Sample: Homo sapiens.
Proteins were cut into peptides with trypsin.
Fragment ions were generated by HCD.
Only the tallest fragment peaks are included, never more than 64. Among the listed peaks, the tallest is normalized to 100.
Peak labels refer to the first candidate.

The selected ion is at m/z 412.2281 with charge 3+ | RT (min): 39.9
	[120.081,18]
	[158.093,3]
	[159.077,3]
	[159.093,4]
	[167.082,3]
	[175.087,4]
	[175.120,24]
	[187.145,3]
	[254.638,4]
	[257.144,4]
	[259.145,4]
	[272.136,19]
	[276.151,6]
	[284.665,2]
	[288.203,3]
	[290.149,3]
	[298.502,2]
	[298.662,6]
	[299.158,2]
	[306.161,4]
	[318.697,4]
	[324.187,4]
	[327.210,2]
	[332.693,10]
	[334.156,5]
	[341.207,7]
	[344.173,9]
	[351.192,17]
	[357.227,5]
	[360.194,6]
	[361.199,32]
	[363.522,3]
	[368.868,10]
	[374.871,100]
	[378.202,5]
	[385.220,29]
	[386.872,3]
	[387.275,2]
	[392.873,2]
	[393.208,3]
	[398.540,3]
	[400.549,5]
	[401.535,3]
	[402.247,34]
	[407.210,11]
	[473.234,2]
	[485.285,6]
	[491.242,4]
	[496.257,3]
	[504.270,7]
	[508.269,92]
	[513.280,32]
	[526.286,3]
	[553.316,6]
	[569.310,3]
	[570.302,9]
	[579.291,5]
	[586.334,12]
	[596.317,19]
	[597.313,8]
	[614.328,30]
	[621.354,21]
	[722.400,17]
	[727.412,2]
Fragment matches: [(175.12, "y1 +R"), (361.20, "y2 +W"), (508.27, "y3 +F"), (254.64, "y3^2"), (621.35, "y4 +L"), (722.40, "y5 +T"), (360.19, "y8^3 +DLQ"), (272.14, "b2 +RD"), (385.22, "b3 +L"), (513.28, "b4 +Q"), (257.14, "b4^2"), (614.33, "b5 +T"), (727.41, "b6 +L"), (158.09, "y1-NH3"), (344.17, "y2-NH3"), (491.24, "y3-NH3"), (496.26, "b4-NH3"), (596.32, "b5-H2O"), (298.66, "b5-H2O^2"), (299.16, "b5-NH3^2"), (357.23, "a3"), (485.29, "a4"), (586.33, "a5"), (306.16, "int(FW-CO)"), (334.16, "int(FW)"), (120.08, "imm F"), (159.09, "imm W")]
Best hit: RDLQTLFWR
Assignment confidence: 99%
Error: +0.5 ppm; Share of listed intensity explained: 58%; Bonds covered: 8 of 8; Source protein: N-acetylglutamate synthase, mitochondrial (NAGS, Q8N159); Position in protein: 466-474; Organism: Homo sapiens; Measured neutral mass: 1233.662 Da; Order taken from the database: none